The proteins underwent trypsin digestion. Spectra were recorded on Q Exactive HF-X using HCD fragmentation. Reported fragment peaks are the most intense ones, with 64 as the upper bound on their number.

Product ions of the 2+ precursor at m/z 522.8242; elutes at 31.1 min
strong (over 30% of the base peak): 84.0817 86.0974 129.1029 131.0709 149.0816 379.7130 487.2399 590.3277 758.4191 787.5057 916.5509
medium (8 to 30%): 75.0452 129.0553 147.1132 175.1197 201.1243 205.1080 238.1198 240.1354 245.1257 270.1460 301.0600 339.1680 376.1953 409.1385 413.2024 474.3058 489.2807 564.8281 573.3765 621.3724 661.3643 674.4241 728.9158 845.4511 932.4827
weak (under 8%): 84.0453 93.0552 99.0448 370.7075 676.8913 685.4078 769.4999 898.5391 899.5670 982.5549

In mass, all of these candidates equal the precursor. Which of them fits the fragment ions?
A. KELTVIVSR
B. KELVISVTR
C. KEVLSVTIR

Chosen: A (KELTVIVSR). The matched b and y ions number 6 for A, 4 for B and 3 for C.

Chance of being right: 99%
Assignments:
  84.0817 K-NH3 immonium
  86.0974 L/I immonium
  787.5057 y7
  916.5509 y8
  674.4241 y6
  175.1197 y1
  240.1354 b2-H2O
  245.1257 y2-NH3
  474.3058 y4
  573.3765 y5
  84.0453 E-H2O immonium
  898.5391 y8-H2O
  769.4999 y7-H2O